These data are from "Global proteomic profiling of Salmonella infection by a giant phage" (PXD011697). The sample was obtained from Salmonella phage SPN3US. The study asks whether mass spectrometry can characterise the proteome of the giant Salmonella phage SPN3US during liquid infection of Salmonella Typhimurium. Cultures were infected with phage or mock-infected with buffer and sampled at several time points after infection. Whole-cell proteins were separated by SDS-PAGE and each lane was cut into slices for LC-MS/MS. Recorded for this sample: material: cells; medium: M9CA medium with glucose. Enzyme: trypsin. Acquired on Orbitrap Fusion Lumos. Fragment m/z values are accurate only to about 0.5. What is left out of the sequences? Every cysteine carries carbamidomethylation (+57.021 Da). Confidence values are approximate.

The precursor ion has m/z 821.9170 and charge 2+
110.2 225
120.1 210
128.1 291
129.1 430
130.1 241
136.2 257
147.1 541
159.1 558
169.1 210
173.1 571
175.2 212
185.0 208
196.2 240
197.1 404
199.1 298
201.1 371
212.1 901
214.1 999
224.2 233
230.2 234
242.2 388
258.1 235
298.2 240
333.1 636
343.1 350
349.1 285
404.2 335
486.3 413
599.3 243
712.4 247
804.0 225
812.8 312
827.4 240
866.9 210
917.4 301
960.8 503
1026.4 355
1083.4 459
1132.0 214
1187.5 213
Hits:
  QILTDNMDILHAMK | 99%
Formula: C70H119N19O22S2; Error: -1.5 ppm; Bond coverage: 8 of 13; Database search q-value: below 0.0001; Precursor neutral mass: 1641.819 Da
Peak labels: 110.2 -> Imm-H; 129.1 -> y1-H2O; 147.1 -> y1; 214.1 -> a2; 224.2 -> b2-H2O; 242.2 -> b2; 349.1 -> y3; 486.3 -> y4; 599.3 -> y5; 712.4 -> y6; 812.8 -> precursor-H2O 2+; 827.4 -> y7; 1187.5 -> y10